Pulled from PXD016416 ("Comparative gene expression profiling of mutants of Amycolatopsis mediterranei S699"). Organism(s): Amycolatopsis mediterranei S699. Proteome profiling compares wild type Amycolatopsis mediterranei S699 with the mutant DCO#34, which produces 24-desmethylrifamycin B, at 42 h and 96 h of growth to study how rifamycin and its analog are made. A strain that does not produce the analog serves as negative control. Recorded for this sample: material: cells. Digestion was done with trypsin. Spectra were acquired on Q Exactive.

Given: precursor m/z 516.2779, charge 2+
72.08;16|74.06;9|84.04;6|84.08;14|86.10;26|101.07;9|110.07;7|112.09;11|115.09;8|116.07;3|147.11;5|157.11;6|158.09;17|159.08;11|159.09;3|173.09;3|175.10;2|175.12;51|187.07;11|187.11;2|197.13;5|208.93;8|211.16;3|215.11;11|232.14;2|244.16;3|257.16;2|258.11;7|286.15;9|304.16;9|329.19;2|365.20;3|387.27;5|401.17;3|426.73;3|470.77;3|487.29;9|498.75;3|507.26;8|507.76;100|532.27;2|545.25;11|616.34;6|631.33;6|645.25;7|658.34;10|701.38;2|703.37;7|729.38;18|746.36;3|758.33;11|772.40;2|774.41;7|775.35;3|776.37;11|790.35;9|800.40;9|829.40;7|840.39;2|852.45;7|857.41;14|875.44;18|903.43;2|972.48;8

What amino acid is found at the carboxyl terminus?
R = arginine.

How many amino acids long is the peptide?
Peptide length = 9 residues.

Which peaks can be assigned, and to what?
[(507.76, "p-NH3++"), (175.12, "y1+"), (86.10, "immonium L/I"), (875.44, "y8+"), (729.38, "b6+"), (158.09, "y1-NH3+"), (72.08, "immonium V"), (112.09, "immonium R-NH3"), (776.37, "y7+"), (545.25, "b4+"), (215.11, "y2-NH3+"), (658.34, "b5+"), (800.40, "b7+"), (487.29, "y5+"), (286.15, "y3-NH3+"), (507.26, "p-H2O++"), (84.04, "immonium E-H2O"), (157.11, "y1-H2O+"), (616.34, "y6+"), (840.39, "b8-NH3+"), (232.14, "y2+"), (701.38, "a6+")]

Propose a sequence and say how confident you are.
RVC[+57.0215]ELAAGR
Confidence: 90%
Probable second peptide in the scan: REDDELVR/2 at m/z 516.26, with y3+ 387.27, b5+ 645.25, y6+ 746.36, b6+ 758.33